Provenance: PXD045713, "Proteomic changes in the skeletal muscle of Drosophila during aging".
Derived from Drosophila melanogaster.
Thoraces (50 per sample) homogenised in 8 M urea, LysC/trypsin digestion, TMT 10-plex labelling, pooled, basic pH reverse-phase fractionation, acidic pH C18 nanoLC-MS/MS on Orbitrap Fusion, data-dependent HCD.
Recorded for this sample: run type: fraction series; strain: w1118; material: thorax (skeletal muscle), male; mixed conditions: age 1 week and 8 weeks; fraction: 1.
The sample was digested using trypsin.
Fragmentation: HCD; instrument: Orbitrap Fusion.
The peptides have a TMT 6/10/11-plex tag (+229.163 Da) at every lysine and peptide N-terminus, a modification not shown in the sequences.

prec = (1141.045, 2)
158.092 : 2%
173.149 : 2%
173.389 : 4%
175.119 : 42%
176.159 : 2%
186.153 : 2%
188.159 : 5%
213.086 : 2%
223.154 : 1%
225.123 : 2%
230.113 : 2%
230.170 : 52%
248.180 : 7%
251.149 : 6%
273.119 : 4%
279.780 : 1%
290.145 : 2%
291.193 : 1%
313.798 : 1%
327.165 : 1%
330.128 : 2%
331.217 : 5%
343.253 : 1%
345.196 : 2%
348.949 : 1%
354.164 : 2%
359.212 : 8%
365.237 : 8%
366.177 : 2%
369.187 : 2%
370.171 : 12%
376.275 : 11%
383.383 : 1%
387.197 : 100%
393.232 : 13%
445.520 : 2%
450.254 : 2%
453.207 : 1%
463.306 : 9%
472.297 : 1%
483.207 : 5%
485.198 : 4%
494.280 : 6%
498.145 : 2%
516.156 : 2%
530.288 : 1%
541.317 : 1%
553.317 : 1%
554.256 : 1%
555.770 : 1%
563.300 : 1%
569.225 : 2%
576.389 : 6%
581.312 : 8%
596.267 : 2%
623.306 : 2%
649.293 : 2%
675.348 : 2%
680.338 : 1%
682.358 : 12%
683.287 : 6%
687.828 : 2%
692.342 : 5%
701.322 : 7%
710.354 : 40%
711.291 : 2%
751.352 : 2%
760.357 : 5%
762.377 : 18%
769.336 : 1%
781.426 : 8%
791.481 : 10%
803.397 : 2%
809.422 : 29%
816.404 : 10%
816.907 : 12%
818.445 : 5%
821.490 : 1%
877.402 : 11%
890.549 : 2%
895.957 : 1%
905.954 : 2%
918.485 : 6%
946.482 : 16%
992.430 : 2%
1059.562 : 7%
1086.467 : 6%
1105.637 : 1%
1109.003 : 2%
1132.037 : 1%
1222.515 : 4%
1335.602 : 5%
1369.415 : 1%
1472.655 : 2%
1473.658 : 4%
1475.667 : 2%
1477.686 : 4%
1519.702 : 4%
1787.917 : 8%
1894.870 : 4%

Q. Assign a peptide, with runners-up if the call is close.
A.
#1 YTSEVHLTEDDLFDPDR	very strong

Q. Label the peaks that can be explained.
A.
  158.092 y1-NH3+
  175.119 y1+
  213.086 int DP
  223.154 int HL-CO
  230.170 tag ion
  251.149 int HL
  273.119 y2-NH3+
  290.145 y2+
  365.237 a1+
  366.177 int EVH
  369.187 y3-H2O+
  370.171 y3-NH3+
  387.197 y3+
  393.232 b1+
  453.207 int SEVH
  485.198 y4-NH3+
  494.280 b2+
  553.317 a3+
  563.300 b3-H2O+
  581.312 b3+
  649.293 y5+
  682.358 a4+
  692.342 b4-H2O+
  710.354 b4+
  751.352 b11-H2O++
  760.357 b11++
  762.377 y6+
  781.426 a5+
  809.422 b5+
  877.402 y7+
  918.485 a6+
  946.482 b6+
  992.430 y8+
  1059.562 b7+
  1132.037 p-H2O++
  1222.515 y10+
  1335.602 y11+
  1472.655 y12+
  1473.658 y12+ iso1
  1519.702 b11+
  1894.870 b14+